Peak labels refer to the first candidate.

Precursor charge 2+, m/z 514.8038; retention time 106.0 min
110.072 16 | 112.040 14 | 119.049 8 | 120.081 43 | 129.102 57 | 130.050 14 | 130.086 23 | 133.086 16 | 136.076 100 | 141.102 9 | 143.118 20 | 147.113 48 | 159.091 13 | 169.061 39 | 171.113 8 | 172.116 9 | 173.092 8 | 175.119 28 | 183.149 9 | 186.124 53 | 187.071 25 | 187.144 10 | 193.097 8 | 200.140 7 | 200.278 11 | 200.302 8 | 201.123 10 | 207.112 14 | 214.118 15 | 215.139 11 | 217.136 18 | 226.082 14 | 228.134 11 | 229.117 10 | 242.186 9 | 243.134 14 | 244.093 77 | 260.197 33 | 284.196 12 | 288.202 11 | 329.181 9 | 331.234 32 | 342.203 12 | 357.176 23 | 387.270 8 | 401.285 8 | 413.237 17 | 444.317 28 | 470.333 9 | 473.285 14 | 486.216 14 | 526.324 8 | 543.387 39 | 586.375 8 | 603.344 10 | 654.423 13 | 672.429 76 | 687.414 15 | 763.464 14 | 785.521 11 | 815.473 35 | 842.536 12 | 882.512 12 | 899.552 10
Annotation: 147.113: y1, 260.197: y2, 331.234: y3, 444.317: y4, 543.387: y5, 672.429: y6, 842.536: y8, 899.552: y9, 130.050: b1, 187.071: b2, 244.093: b3, 357.176: b4, 486.216: b5, 129.102: y1-H2O, 130.086: y1-NH3, 242.186: y2-H2O, 654.423: y6-H2O, 169.061: b2-H2O, 226.082: b3-H2O, 329.181: a4, 143.118: internal-GL-CO, 171.113: internal-GL, 201.123: internal-EV-CO, 215.139: internal-LE-CO, 228.134: internal-GGL, 229.117: internal-EV, 243.134: internal-LE, 284.196: internal-VLA, 342.203: internal-LEV, 413.237: internal-EVLA
Possible identities:
#1 [Acetyl]-SGGLEVLALK, 99%
Modified residues: acetylation on the N-terminus | Monoisotopic mass: 1027.5914 Da | Precursor error: +1.6 ppm | Intensity explained: 55% | Precursor neutral mass: 1027.593 Da | Stretches of unproven order: none

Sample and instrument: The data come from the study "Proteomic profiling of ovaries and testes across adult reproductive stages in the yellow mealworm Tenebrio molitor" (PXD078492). Species: Tenebrio molitor. The sample: material: ovary; time: 1 days post-eclosion. The enzyme used for digestion was trypsin. Precursors were fragmented using HCD; instrument: Q Exactive HF.